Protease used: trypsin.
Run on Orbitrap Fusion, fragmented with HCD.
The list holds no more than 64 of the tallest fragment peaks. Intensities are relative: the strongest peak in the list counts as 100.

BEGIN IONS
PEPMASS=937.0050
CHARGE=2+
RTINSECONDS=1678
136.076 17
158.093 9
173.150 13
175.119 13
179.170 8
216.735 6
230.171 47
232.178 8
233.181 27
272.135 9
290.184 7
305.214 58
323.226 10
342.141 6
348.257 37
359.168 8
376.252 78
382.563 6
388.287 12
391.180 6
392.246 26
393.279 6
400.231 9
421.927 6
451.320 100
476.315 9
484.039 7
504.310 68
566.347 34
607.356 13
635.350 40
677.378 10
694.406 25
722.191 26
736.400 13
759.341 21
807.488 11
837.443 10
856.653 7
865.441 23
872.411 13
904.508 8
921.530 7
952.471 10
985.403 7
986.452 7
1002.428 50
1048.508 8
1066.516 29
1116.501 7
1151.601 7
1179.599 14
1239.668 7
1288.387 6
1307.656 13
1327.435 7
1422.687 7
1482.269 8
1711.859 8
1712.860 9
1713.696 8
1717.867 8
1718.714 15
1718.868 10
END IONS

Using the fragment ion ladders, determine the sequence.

The precursor's neutral mass is 1871.995 Da, given m/z 937.0050 and charge 2+.

y series, C-terminal residue first, counted from water plus a proton (19.018):
y1 451.320: +432.302 = K(+304.21)
y2 566.347: +115.027 = D
y3 694.406: +128.059 = Q
y4 807.488: +113.082 = L/I
y5 921.530: +114.042 = N
Delta (MH+ - last y): 951.47 = a gap, not read here

b ions read from the N-terminal end; the starting point is a proton (1.007):
b1 376.252: +375.245 = A with the terminal +304.21
b2 504.310: +128.058 = Q
b3 635.350: +131.040 = M
b4 736.400: +101.050 = T
b5 865.441: +129.041 = E
b6 952.471: +87.030 = S
b7 1066.516: +114.045 = N
b8 1179.599: +113.083 = L/I
b9 1307.656: +128.057 = Q
b10 1422.687: +115.031 = D
Subtracting water and the last b ion from MH+: 432.31 = K(+304.21)

It matches (tmtpro)-AQMTESNLQDK(tmtpro), which is 1871.991 Da by calculation. These steps cannot tell L from I.

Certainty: 0.99
Annotated peaks: 305.214 -> tag ion | 348.257 -> a1 | 376.252 -> b1 | 451.320 -> y1 | 476.315 -> a2 | 504.310 -> b2 | 566.347 -> y2 | 607.356 -> a3 | 635.350 -> b3 | 677.378 -> y3-NH3 | 694.406 -> y3 | 736.400 -> b4 | 807.488 -> y4 | 837.443 -> a5 | 865.441 -> b5 | 904.508 -> y5-NH3 | 921.530 -> y5 | 952.471 -> b6 | 1048.508 -> b7-H2O | 1066.516 -> b7 | 1151.601 -> a8 | 1179.599 -> b8 | 1307.656 -> b9 | 1422.687 -> b10